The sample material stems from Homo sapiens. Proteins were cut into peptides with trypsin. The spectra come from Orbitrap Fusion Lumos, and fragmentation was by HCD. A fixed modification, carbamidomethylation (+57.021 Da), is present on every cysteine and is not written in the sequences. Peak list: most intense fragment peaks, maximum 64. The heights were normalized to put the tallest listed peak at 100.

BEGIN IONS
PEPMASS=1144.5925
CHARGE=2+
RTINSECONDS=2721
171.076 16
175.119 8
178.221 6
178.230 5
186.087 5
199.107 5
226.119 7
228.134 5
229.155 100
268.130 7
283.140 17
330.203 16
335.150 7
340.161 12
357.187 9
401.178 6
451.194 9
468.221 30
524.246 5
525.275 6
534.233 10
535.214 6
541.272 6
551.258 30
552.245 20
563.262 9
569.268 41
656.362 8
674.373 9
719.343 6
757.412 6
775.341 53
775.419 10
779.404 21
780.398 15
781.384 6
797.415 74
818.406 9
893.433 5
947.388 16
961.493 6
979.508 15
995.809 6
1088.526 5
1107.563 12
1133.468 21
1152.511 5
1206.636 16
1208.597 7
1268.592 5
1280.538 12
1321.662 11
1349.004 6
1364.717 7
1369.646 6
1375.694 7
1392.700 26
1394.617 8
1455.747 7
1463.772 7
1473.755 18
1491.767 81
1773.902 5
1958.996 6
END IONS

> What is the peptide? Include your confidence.
TKTETITGFQVDAVPANGQTPI
Match confidence: firm, 99%
Other candidates: none in contention

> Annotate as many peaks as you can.
- 186.087: int AN
- 199.107: int TP
- 228.134: int QV
- 229.155: y2
- 283.140: int PAN
- 330.203: y3
- 340.161: int PANG
- 401.178: int NGQT
- 468.221: int PANGQ
- 569.268: int PANGQT
- 656.362: b6-H2O
- 674.373: b6
- 757.412: b7-H2O
- 775.419: b7
- 779.404: y8-H2O
- 797.415: y8
- 961.493: b9-H2O
- 979.508: b9
- 1107.563: b10
- 1206.636: b11
- 1321.662: b12
- 1392.700: b13
- 1463.772: a14
- 1473.755: b14-H2O
- 1491.767: b14
- 1773.902: b17
- 1958.996: b19

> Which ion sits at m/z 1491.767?
m/z 1491.767 represents b14, namely the first 14 residues (TKTETITGFQVDAV), charge 1+.

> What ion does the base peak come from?
You are looking at y2 at m/z 229.155, which corresponds to the last 2 residues (PI), charge 1+.